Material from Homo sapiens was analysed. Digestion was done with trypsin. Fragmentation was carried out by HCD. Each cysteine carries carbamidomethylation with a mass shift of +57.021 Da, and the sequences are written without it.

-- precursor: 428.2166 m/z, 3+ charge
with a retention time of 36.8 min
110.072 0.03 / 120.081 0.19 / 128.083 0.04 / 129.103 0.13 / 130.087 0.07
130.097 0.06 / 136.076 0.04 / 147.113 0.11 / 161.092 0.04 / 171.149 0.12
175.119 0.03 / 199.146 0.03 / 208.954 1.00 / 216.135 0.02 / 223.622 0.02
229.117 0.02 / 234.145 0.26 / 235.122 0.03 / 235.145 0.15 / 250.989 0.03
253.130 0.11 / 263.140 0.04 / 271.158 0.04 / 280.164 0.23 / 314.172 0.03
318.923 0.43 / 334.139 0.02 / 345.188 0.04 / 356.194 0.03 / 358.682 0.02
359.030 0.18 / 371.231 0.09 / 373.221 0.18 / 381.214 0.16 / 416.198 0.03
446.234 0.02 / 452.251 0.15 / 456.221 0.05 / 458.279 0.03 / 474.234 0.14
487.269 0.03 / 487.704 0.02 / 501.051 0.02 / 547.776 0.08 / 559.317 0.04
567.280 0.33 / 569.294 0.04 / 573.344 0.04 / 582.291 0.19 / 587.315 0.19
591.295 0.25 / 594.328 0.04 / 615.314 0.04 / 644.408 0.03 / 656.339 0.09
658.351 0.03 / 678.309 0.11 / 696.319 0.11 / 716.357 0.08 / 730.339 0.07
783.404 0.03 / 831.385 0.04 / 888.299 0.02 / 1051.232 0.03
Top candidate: TSRELEDAFSK
Certainty: 0.99
Not ruled out: nothing close
Theoretical neutral mass: 1281.6201 Da | Precursor error: +6.1 ppm | Matched intensity: 45% | Source protein: E3 ubiquitin-protein ligase RNF146 (RNF146, Q9NTX7) | Residues: 121-131 | Organism: Homo sapiens | Neutral mass: 1281.628 Da
Fragment annotation: y1 147.11, y2 234.15, y3 381.21, y4 452.25, y5 567.28, y6 696.32, y9^2 547.78, y10^2 591.30, b3 345.19, b4 474.23, b5 587.32, b6 716.36, b6^2 358.68, b7 831.39, b7^2 416.20, y1-18 129.10, y1-17 130.09, y2-18 216.14, y6-18 678.31, y10-18^2 582.29, b4-18 456.22, a2 161.09, a4 446.23, a5 559.32, int. DAF 334.14, immonium F 120.08